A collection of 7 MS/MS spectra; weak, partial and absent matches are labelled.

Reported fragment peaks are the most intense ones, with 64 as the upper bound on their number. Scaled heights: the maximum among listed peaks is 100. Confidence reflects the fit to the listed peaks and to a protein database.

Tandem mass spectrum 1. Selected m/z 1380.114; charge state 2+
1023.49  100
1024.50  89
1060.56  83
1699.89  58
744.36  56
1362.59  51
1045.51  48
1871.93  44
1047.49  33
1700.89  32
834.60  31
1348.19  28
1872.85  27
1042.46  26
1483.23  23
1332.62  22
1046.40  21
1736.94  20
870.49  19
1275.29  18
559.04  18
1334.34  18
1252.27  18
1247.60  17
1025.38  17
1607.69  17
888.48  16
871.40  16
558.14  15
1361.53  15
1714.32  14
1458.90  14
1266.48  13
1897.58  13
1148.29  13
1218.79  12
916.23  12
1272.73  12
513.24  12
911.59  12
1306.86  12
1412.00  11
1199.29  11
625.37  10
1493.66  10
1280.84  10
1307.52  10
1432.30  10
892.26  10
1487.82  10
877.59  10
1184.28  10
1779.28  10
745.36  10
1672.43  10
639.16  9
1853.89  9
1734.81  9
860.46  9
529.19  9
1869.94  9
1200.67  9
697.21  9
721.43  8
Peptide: EDKSEAIDGN(+0.98)GEIKGENIDADNDGPR
Confidence in the match: low
Peak annotations: 558.14: y5, 744.36: y7, 1272.73: y12, 1699.89: y16, 1871.93: y18, 888.48: b8, 1060.56: b10, 1487.82: b14, 1853.89: y18-H2O, 870.49: b8-H2O, 1042.46: b10-H2O, 860.46: a8, 1700.89: y16 M+1, 1872.85: y18 M+1

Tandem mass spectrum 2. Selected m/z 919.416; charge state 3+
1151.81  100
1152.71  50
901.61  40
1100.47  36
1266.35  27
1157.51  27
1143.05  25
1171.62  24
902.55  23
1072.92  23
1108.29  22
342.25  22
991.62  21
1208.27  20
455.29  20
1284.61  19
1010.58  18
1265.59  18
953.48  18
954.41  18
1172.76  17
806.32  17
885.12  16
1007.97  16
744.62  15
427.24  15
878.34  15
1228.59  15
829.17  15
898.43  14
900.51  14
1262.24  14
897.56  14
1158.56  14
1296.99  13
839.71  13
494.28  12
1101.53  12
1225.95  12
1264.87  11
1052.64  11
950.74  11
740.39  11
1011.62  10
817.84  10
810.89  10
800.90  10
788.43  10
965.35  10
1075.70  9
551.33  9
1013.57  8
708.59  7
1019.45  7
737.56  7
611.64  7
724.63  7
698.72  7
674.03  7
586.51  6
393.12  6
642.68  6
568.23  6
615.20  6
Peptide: INNISAEDRAD(+57.02)TDLAM(+15.99)NDDDFLSK
Confidence in the match: very low
Runners-up: INNISAEDRADTD(+57.02)LAM(+15.99)NDDDFLSK (very low); INNISAED(+57.02)RADTDLAM(+15.99)NDDDFLSK (very low)
Positional isomers that this scan does not fully resolve.
Peak annotations for the leading candidate: 494.28: y4, 953.48: y8, 1100.47: y9, 1171.62: y10, 586.51: y10^2, 1284.61: y11, 1108.29: y19^2, 1151.81: y20^2, 1208.27: y21^2, 342.25: b3, 455.29: b4, 1013.57: b9, 829.17: b15^2, 1262.24: b22^2, 1228.59: a11, 950.74: y16^2 or b17-H2O^2, 1007.97: y17^2 or b18-H2O^2, 1101.53: y9 M+1, 1172.76: y10 M+1

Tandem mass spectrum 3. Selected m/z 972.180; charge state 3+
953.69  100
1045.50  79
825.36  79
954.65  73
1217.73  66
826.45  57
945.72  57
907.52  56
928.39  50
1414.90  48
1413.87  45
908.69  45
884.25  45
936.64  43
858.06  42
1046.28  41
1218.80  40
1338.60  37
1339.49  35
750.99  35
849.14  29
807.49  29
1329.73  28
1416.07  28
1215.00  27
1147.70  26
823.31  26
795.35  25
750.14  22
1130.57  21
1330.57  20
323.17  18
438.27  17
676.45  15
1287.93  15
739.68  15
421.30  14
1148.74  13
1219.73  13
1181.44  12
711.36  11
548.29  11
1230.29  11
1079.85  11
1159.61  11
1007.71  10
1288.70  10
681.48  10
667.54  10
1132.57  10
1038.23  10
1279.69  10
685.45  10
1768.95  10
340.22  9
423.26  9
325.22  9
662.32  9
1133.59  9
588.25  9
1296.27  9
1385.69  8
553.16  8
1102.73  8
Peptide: THTEQNNPPKPQKPVPLNVLQDQYK selected as M+1
Confidence in the match: fairly high
Peak annotations: 438.27: y3, 553.16: y4, 681.48: y5, 1007.71: y8, 1217.73: y10, 1413.87: y12, 884.25: y15^2, 1045.50: y18^2, 1159.61: y20^2, 1287.93: y22^2, 1338.60: y23^2, 340.22: b3, 711.36: b6, 825.36: b7, 1147.70: b10, 750.99: b13^2, 849.14: b15^2, 1181.44: b21^2, 421.30: y3-NH3, 807.49: b7-H2O, 1130.57: b10-NH3, 1148.74: b10 M+1, 1218.80: y10 M+1, 1414.90: y12 M+1

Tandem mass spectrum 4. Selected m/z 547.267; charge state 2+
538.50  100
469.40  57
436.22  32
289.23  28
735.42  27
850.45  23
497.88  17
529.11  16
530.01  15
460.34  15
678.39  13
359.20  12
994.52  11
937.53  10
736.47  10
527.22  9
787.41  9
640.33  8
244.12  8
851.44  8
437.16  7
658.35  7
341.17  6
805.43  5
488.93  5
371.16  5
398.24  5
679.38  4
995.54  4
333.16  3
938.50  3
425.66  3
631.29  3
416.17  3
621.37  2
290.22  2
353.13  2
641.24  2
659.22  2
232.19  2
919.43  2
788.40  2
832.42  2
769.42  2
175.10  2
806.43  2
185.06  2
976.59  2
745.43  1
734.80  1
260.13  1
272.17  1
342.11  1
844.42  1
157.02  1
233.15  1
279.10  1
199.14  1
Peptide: VGSN(+0.98)GELFGGR
Confidence in the match: high
Peak annotations: 232.19: y2, 289.23: y3, 436.22: y4, 678.39: y6, 735.42: y7, 850.45: y8, 425.66: y8^2, 937.53: y9, 469.40: y9^2, 994.52: y10, 497.88: y10^2, 244.12: b3, 359.20: b4, 416.17: b5, 658.35: b7, 805.43: b8, 460.34: y9-H2O^2, 488.93: y10-H2O^2, 341.17: b4-H2O, 398.24: b5-H2O, 527.22: b6-H2O, 640.33: b7-H2O, 787.41: b8-H2O, 538.50: parent-H2O^2, 437.16: y4 M+1, 659.22: b7 M+1, 679.38: y6 M+1, 736.47: y7 M+1, 806.43: b8 M+1, 851.44: y8 M+1, 938.50: y9 M+1, 995.54: y10 M+1

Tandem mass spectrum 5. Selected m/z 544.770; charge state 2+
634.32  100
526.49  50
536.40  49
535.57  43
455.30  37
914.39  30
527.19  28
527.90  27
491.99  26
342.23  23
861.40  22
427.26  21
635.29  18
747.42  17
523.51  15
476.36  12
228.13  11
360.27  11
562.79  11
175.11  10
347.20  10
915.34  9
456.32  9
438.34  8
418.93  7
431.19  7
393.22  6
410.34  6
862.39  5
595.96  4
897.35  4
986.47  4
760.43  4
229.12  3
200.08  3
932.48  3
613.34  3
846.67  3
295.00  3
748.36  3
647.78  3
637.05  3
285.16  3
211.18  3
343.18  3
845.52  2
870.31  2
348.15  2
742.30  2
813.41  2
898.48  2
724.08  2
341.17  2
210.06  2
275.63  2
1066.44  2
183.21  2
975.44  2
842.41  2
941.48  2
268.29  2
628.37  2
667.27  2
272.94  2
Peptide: INNISAED(+57.02)R
Confidence in the match: medium
Peak annotations: 175.11: y1, 347.20: y2, 476.36: y3, 634.32: y5, 747.42: y6, 861.40: y7, 431.19: y7^2, 228.13: b2, 342.23: b3, 455.30: b4, 613.34: b6, 742.30: b7, 914.39: b8, 211.18: b2-NH3, 438.34: b4-NH3, 897.35: b8-NH3, 200.08: a2, 427.26: a4, 535.57: parent-H2O^2, 456.32: b4 M+1, 635.29: y5 M+1, 748.36: y6 M+1, 862.39: y7 M+1, 898.48: b8-NH3 M+1, 915.34: b8 M+1

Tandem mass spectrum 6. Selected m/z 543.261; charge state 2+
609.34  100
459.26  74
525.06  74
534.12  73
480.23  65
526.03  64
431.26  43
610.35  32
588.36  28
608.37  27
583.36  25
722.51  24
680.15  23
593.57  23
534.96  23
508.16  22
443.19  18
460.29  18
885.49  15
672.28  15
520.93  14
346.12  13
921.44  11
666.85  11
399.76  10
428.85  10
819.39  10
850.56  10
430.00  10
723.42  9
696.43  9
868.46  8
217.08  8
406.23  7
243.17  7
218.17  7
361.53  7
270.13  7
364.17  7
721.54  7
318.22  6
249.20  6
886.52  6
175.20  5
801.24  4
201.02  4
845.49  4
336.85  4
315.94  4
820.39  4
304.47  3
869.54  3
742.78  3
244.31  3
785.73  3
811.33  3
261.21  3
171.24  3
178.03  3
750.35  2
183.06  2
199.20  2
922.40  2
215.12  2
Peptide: EAYIEN(+0.98)FAK
Confidence in the match: high
Peak annotations: 480.23: y4, 609.34: y5, 722.51: y6, 885.49: y7, 443.19: y7^2, 364.17: b3, 721.54: b6, 183.06: b2-H2O, 346.12: b3-H2O, 459.26: b4-H2O, 588.36: b5-H2O, 921.44: b8-H2O, 534.12: parent-H2O^2, 460.29: b4-H2O M+1, 610.35: y5 M+1, 723.42: y6 M+1, 886.52: y7 M+1

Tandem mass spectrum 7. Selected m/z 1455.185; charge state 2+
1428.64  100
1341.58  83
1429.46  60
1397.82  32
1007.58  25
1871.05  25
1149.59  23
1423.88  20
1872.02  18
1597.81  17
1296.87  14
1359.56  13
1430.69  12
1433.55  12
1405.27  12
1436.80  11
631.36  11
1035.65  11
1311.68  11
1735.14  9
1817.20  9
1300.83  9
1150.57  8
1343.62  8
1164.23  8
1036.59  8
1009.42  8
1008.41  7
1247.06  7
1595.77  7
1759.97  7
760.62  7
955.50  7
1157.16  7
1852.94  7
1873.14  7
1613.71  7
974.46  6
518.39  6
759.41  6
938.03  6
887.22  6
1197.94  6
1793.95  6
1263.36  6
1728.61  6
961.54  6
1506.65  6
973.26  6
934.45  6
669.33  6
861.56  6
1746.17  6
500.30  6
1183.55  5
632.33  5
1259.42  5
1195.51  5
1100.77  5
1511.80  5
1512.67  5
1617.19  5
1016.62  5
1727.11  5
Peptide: LNPM(+15.99)ASSSSFGSESLTFNEFQLQWGK selected as M+1
Confidence in the match: fairly high
Peak annotations: 518.39: y4, 631.36: y5, 759.41: y6, 1035.65: y8, 1149.59: y9, 1296.87: y10, 1397.82: y11, 1597.81: y13, 1727.11: y14, 1871.05: y16, 1341.58: y24^2, 1311.68: b13, 1511.80: b15, 1759.97: b17, 500.30: y4-H2O, 1852.94: y16-H2O, 1595.77: b16-NH3, 632.33: y5 M+1, 1036.59: y8 M+1, 1150.57: y9 M+1, 1512.67: b15 M+1, 1872.02: y16 M+1

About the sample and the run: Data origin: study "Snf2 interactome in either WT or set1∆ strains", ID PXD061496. Source species: Saccharomyces cerevisiae. Peptides were produced with trypsin as the protease. Instrument of acquisition: Orbitrap Fusion. MS2 resolution: low (0.5 m/z tolerance).